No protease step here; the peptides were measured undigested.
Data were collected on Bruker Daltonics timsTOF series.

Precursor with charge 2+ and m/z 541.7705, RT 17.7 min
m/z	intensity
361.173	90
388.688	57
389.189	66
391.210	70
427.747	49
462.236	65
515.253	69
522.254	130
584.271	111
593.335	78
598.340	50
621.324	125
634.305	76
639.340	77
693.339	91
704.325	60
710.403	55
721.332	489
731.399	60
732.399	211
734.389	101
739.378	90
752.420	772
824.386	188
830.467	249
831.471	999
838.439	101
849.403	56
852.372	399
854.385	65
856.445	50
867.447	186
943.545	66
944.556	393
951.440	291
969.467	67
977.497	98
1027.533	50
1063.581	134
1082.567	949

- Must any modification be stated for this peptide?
  No, there is none to report.

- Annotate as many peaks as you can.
  752.420 [y6], 867.447 [y7], 584.271 [b5], 721.332 [b6], 361.173 [b6^2], 852.372 [b7], 951.440 [b8], 977.497 [y8-H2O], 693.339 [a6], 824.386 [a7], 522.254 [int. PRHM], 621.324 [int. PRHMV]

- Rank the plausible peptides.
  1. SQDPRHMVL | 99%

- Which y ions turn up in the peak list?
  y6 and y7.

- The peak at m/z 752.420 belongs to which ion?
  Identity of m/z 752.420: y6 - the last 6 residues (PRHMVL), charge 1+.

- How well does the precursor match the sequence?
  The m/z should be 541.7742 in theory, so the error is -6.8 ppm.